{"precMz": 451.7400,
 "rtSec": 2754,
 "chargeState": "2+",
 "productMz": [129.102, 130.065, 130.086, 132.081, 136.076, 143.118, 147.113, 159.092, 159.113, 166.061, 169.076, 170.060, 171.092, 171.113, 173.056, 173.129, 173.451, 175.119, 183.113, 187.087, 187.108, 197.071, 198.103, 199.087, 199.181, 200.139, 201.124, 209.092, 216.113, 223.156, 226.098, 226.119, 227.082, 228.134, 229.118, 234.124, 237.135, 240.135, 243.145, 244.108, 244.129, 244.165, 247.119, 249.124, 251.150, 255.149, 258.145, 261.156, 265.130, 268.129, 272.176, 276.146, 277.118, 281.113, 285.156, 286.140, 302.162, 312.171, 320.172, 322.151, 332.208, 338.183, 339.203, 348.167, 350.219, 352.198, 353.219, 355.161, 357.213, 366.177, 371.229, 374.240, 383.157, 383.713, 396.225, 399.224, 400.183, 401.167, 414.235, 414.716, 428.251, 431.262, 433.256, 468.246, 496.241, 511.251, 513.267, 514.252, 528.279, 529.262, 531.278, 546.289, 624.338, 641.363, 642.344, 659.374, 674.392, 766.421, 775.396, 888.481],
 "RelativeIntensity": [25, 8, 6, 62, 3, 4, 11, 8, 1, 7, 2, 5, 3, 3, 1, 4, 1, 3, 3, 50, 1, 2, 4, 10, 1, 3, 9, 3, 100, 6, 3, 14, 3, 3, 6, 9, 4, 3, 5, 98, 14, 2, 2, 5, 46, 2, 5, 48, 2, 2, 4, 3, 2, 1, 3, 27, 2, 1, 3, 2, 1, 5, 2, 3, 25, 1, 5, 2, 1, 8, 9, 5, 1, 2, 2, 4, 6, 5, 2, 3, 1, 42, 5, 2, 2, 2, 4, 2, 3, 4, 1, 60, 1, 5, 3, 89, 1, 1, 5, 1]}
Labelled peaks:
147.113: y1 +K
261.156: y2 +N
374.240: y3 +L
431.262: y4 +G
546.289: y5 +D
659.374: y6 +I
244.108: b2 +GW
129.102: y1-H2O
130.086: y1-NH3
243.145: y2-H2O
244.129: y2-NH3
357.213: y3-NH3
414.235: y4-NH3
528.279: y5-H2O
529.262: y5-NH3
641.363: y6-H2O
642.344: y6-NH3
414.716: y7-NH3++
226.098: b2-H2O
216.113: a2
143.118: int. GL-CO
171.113: int. GL
173.056: int. DG
200.139: int. LN-CO
201.124: int. ID-CO
228.134: int. LN
229.118: int. ID
285.156: int. GLN
286.140: int. IDG
399.224: int. IDGL
400.183: int. DGLN
159.092: Imm-W
Sequence: GWIDGLNK
Confidence: near certain
Formula: C41H63N11O12 | Matched intensity: 61% | Bond coverage: 6 of 7 | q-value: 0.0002 | From protein: NADH-quinone oxidoreductase subunit D (nuoD, A0AA86AIU8) | Neutral mass: 901.465 Da

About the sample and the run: Organisms in this study: Sulfurospirillum multivorans and Sulfurospirillum cavolei NBRC 109482. Cells lysed by bead mill; crude extract run briefly into SDS gel, band excised, reduced, alkylated, trypsin digested, ZipTip desalted; nano-LC C18 90 min gradient, Orbitrap Fusion DDA with HCD. Experimental condition: material: cells; extract: crude extract, short SDS gel cleanup. Proteins were cut into peptides with trypsin. The instrument in this experiment was Orbitrap Fusion; ions were fragmented by HCD.